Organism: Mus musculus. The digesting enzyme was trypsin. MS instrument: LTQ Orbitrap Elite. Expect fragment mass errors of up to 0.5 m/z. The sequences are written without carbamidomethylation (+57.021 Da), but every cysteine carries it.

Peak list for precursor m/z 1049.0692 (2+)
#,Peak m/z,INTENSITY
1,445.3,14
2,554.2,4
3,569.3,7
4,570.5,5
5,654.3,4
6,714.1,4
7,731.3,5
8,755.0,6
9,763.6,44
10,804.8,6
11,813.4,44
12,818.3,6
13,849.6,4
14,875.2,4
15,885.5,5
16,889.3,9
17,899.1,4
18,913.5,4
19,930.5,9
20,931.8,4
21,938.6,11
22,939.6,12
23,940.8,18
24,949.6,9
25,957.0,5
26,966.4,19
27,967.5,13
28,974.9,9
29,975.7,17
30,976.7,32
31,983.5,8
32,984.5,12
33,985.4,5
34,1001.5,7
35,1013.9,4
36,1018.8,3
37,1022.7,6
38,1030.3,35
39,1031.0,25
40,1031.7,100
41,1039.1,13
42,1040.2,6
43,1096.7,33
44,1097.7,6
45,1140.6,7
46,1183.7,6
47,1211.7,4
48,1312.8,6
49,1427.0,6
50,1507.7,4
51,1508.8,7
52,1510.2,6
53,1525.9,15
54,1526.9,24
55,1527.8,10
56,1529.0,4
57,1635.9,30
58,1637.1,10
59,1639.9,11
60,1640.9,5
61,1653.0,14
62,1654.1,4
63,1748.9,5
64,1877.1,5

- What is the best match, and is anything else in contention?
    QATVGDVNTDRPGLLDLKGK: 99%

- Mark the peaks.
  445.3: y4
554.2: b6-H2O
654.3: b7-NH3
714.1: y13 2+
763.6: y14 2+
849.6: y16 2+
899.1: y17 2+
938.6: b18-H2O 2+
940.8: y9
949.6: y18 2+
983.5: b10-H2O
984.5: b10-NH3
985.4: b10-NH3 isotope
1001.5: b10
1096.7: y10
1097.7: y10 isotope
1140.6: b11-NH3
1211.7: y11
1312.8: y12
1427.0: y13
1508.8: y14-NH3
1525.9: y14
1635.9: b16-NH3
1653.0: b16
1654.1: b16 isotope
1748.9: b17-NH3
1877.1: b18-NH3

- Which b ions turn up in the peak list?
  b10 and b16.